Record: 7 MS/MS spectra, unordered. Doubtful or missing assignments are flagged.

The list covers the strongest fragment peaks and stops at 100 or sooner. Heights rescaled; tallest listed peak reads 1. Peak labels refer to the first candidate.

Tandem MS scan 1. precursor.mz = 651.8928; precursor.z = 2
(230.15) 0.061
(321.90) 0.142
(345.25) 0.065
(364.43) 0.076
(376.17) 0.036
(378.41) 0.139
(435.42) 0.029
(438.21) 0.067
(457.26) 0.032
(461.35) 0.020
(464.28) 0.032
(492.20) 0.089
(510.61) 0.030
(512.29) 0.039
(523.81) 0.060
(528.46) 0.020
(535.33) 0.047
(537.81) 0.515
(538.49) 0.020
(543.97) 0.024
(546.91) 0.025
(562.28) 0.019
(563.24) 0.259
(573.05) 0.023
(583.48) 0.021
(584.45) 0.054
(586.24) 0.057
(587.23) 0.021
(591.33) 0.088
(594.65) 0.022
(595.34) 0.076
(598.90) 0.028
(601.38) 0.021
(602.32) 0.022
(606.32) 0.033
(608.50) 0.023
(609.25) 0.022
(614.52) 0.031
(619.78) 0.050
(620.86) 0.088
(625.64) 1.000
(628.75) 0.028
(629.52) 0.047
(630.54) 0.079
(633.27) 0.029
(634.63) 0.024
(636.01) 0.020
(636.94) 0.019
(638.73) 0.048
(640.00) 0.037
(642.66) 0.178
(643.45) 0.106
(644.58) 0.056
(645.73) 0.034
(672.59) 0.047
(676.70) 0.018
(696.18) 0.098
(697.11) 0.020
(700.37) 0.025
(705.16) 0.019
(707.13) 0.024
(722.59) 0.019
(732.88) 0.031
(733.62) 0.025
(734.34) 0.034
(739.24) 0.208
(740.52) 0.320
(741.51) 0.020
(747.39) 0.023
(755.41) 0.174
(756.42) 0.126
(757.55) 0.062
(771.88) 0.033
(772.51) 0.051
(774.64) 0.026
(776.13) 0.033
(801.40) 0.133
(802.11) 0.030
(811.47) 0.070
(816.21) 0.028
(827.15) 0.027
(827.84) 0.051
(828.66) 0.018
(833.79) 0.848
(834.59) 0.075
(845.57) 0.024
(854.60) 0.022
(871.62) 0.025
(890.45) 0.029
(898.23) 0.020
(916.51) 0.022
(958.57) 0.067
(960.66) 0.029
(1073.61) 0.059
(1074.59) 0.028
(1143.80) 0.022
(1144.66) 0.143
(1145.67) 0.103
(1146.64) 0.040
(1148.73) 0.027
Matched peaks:
345.25 → b1
464.28 → a2
492.20 → b2
535.33 → a3
537.81 → b6++
563.24 → b3
642.66 → precursor-H2O++
740.52 → y5
741.51 → y5 isotope
811.47 → y6
958.57 → y7
Candidate sequences: {"(tmt)-DFAPGK(tmt)PL": 0.98}
Calculated monoisotopic mass: 1301.7749 Da | Share of listed intensity explained: 22% | Species: Rattus norvegicus | Cleavage: one end was not made by the enzyme | Order taken from the database: P4-K6, P7-L8

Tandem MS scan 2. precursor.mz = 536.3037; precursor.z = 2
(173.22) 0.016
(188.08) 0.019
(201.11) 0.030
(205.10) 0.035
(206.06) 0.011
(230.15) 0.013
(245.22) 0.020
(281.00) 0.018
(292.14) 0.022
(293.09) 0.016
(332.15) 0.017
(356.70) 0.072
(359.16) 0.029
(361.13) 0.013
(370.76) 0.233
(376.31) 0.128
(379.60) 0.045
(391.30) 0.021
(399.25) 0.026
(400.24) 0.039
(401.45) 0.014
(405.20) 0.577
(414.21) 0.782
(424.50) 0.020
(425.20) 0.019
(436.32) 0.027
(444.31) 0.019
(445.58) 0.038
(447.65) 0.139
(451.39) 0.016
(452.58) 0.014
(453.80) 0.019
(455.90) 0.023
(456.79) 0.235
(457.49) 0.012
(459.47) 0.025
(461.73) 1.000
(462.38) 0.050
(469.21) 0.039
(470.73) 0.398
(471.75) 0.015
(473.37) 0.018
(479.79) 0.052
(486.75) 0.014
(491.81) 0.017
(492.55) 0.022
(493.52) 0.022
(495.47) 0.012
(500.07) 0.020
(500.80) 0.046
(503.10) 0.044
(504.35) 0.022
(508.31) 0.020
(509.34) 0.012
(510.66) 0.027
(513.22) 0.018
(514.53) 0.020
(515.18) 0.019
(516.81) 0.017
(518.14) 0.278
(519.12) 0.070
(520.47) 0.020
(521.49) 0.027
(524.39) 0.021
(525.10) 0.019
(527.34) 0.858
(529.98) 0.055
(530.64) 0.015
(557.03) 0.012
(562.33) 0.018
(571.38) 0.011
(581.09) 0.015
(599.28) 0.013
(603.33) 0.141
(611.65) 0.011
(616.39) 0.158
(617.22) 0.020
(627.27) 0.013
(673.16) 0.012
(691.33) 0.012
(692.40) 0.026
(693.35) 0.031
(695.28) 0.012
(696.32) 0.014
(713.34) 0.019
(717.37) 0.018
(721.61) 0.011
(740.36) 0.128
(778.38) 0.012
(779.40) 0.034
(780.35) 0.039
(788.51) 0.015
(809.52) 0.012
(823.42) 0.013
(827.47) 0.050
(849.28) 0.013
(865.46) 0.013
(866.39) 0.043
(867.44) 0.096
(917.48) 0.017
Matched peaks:
359.16 → b1
370.76 → b4++
414.21 → b5++
469.21 → y4
470.73 → b6++
527.34 → precursor-H2O++
603.33 → b3
616.39 → y5
617.22 → y5 isotope
740.36 → b4
827.47 → b5
Candidate sequences: {"(tmt)-EPFHSIL": 0.98}
Calculated monoisotopic mass: 1070.5963 Da | Share of listed intensity explained: 40% | Cleavage: one end was not made by the enzyme | Order taken from the database: none

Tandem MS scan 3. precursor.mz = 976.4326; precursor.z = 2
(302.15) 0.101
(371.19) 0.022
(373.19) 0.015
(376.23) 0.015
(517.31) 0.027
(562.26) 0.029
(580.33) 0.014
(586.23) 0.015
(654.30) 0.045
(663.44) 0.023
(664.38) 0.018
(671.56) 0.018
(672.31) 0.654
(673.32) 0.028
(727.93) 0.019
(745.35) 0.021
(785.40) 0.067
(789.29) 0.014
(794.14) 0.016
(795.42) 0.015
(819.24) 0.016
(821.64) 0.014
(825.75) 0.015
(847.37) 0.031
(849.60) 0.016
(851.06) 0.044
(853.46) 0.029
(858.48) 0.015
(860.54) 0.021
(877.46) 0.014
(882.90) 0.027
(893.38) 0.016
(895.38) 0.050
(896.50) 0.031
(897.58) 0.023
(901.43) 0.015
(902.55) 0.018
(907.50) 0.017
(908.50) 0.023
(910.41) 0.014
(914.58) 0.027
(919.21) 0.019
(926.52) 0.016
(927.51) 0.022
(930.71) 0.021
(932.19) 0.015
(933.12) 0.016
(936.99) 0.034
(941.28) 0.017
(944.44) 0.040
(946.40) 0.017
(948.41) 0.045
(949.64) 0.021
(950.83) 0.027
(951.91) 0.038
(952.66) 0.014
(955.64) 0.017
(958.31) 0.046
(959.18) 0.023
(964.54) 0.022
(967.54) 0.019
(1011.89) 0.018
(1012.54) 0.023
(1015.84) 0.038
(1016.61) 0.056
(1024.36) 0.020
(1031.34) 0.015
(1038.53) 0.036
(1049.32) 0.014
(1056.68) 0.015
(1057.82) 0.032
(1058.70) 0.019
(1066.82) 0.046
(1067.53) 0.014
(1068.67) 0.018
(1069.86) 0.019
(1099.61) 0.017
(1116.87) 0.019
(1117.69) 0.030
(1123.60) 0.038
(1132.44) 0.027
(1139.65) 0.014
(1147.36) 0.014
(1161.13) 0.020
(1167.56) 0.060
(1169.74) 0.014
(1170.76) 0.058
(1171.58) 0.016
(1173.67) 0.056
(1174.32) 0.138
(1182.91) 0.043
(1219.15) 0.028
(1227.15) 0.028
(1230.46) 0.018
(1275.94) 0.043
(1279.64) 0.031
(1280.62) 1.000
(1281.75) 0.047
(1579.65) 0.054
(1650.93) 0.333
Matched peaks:
302.15 → y2
654.30 → y6-H2O
672.31 → y6
673.32 → y6 isotope
785.40 → y7
853.46 → b5
914.58 → y8
1038.53 → b7
1167.56 → b8
1280.62 → b9
1281.75 → b9 isotope
1579.65 → b12
1650.93 → b13
Candidate sequences: {"(tmt)-TM(ox)DEMGQEIPSDAPW": 0.70, "(tmt)-TMDEM(ox)GQEIPSDAPW": 0.30}
The site of the modification is ambiguous.
Species: Rattus norvegicus

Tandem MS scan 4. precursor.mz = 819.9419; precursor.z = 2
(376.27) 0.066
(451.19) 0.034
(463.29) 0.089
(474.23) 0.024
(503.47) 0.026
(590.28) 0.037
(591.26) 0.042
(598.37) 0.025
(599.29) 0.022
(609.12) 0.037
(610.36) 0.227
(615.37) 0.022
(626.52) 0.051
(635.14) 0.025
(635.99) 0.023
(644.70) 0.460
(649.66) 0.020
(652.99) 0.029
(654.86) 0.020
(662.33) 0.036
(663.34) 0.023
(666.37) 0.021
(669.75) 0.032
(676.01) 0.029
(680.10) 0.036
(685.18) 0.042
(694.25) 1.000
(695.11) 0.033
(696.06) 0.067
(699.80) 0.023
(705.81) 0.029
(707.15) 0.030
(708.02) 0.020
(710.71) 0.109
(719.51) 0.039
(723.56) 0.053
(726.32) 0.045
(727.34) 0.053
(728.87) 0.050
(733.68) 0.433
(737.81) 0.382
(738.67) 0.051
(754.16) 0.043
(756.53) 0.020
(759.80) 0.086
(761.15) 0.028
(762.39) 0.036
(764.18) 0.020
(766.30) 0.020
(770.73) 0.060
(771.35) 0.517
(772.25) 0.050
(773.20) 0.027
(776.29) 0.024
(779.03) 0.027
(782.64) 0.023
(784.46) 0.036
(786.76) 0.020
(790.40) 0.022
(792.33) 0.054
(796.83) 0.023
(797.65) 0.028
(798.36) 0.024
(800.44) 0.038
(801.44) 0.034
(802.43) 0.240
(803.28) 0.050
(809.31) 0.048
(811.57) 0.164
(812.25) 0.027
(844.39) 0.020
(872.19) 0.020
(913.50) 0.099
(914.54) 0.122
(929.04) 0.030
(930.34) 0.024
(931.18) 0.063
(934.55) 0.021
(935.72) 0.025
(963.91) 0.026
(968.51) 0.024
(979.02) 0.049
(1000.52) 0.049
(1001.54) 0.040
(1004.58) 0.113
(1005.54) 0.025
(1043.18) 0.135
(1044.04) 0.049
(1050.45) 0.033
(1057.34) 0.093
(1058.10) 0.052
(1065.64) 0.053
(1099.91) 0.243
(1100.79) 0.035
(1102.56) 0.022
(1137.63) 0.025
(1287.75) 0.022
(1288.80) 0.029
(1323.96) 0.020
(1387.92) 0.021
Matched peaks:
590.28 → b4
726.32 → y7
800.44 → b6
913.50 → b7
934.55 → y9-H2O
1000.52 → b8
1287.75 → b11
Candidate sequences: {"(tmt)-SVSSPLLSTDAVSF": 0.60}

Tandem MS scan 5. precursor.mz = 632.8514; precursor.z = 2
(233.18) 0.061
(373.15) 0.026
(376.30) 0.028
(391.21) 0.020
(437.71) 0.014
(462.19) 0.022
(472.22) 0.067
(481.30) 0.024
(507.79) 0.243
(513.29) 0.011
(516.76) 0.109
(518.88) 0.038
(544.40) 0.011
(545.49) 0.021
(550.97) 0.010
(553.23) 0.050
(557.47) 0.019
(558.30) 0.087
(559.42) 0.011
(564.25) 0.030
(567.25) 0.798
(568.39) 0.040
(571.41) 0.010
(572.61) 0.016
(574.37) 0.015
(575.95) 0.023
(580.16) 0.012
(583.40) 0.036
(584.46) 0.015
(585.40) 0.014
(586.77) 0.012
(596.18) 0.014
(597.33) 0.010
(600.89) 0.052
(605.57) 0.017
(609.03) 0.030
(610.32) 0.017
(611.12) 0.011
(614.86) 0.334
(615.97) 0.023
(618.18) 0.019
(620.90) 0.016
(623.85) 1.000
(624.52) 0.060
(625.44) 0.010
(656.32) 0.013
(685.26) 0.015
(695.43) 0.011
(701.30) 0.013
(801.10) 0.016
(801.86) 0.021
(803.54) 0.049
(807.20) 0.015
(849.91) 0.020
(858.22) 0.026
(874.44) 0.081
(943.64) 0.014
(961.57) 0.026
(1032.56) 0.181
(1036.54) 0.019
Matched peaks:
233.18 → y2
373.15 → y4-H2O
462.19 → y5
623.85 → precursor-H2O++
803.54 → b5
874.44 → b6
961.57 → b7
1032.56 → b8
Candidate sequences: {"(tmt)-LDPTFASATL": 0.99}
Calculated monoisotopic mass: 1263.6914 Da | Share of listed intensity explained: 36% | Species: Rattus norvegicus | Cleavage: one end was not made by the enzyme | Order taken from the database: L1-F5, T9-L10

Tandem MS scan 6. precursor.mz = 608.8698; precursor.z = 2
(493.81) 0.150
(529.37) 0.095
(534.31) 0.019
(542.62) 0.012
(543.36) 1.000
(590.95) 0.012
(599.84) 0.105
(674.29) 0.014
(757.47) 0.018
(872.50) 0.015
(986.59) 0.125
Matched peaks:
543.36 → b3
599.84 → precursor-H2O++
757.47 → b5
872.50 → b6
986.59 → b8
Candidate sequences: {"(tmt)-SIITLDGGVL": 0.85}
Calculated monoisotopic mass: 1215.7277 Da | Share of listed intensity explained: 81% | Cleavage: one end was not made by the enzyme | Order taken from the database: S1-I3, T4-L5, V9-L10

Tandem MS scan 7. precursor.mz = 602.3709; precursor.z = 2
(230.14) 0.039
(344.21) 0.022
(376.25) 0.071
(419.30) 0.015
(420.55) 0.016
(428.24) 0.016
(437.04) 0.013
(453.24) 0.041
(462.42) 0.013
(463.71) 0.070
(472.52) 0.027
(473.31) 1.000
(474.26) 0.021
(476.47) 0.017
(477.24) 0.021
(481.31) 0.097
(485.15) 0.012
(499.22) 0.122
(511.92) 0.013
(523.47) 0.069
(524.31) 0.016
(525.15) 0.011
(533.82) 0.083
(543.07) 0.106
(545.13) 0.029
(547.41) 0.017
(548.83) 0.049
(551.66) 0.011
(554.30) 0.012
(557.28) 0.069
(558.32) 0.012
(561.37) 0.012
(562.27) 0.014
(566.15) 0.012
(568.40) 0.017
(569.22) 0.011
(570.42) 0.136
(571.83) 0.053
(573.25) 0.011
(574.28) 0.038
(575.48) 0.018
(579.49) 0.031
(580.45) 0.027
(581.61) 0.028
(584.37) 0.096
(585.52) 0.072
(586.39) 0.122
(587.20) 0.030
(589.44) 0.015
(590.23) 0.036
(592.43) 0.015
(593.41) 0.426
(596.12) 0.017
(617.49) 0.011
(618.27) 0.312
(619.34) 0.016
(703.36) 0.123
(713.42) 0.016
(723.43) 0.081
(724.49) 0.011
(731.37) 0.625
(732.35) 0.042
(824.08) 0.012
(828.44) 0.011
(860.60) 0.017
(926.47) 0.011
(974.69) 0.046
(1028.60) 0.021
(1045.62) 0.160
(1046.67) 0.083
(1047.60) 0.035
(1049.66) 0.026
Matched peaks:
344.21 → b2
376.25 → y1
453.24 → a3
473.31 → y2
474.26 → y2 isotope
481.31 → b3
586.39 → y3
587.20 → y3 isotope
590.23 → a4
593.41 → precursor-H2O++
618.27 → b4
619.34 → b4 isotope
703.36 → a5
723.43 → y4
724.49 → y4 isotope
731.37 → b5
732.35 → b5 isotope
Candidate sequences: {"(tmt)-GGHHIPK(tmt)": 0.98}
Calculated monoisotopic mass: 1202.7290 Da | Share of listed intensity explained: 61% | Species: Rattus norvegicus | Cleavage: one end was not made by the enzyme | Order taken from the database: G1-G2

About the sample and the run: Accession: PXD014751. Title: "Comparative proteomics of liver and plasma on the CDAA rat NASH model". The specimen is from Rattus norvegicus. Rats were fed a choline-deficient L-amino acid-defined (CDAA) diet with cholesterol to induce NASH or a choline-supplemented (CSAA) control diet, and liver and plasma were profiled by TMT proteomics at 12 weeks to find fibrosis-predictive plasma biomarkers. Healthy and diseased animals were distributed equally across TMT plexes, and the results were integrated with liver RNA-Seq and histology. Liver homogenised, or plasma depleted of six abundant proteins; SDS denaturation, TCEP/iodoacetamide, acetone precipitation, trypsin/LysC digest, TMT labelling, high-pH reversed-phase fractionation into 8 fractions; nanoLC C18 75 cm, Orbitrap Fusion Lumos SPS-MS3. Experimental condition: strain: Han Wistar (RjHan:WI); time: 12 weeks on diet; diet: CDAA and CSAA animals mixed in one TMT plex. Protein digestion was performed with trypsin. Setup: Orbitrap Fusion Lumos, CID. Expect fragment mass errors of up to 0.5 m/z.